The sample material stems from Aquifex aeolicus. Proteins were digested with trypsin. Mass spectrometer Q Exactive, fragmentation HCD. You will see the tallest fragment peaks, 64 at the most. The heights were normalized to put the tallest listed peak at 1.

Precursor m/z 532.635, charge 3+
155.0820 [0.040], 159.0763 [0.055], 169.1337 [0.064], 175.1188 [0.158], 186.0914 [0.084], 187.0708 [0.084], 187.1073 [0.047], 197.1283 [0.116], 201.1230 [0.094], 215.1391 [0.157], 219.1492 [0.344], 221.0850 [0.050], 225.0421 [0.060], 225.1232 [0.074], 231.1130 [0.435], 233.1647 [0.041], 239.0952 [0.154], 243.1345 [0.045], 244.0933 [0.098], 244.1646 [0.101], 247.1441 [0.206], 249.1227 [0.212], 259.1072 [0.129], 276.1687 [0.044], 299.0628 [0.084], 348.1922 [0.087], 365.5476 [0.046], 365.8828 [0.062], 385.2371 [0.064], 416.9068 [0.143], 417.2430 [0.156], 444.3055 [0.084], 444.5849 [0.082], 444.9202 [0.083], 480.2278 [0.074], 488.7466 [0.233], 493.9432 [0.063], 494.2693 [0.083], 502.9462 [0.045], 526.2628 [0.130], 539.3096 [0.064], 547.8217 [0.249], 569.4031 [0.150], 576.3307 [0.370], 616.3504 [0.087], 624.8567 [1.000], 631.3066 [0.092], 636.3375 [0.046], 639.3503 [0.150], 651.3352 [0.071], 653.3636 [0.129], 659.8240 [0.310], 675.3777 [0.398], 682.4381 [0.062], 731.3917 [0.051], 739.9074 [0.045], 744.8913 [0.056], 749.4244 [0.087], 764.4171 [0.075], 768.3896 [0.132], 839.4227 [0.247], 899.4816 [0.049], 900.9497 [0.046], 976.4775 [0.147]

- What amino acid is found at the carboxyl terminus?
  That is arginine (R).

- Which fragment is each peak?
  y1 (175.1188) | y3 (444.3055) | y6²⁺ (385.2371) | y9²⁺ (547.8217) | y10²⁺ (576.3307) | y11²⁺ (624.8567) | y11³⁺ (416.9068) | y12²⁺ (675.3777) | b2 (247.1441) | b3 (348.1922) | y9-NH3²⁺ (539.3096) | y13-H2O²⁺ (739.9074) | a2 (219.1492) | internal-PVEIPD (651.3352) | y11³⁺ M+1 (417.2430)

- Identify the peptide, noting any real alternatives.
  1) VFTPGPVEIPDRIR 99%
Likely interfering peptide: EFGGEVHAEISYTR, charge 3, m/z 532.25; its peaks: y2 (276.1687) | y4 (526.2628) | y5 (639.3503) | y6 (768.3896) | y7 (839.4227)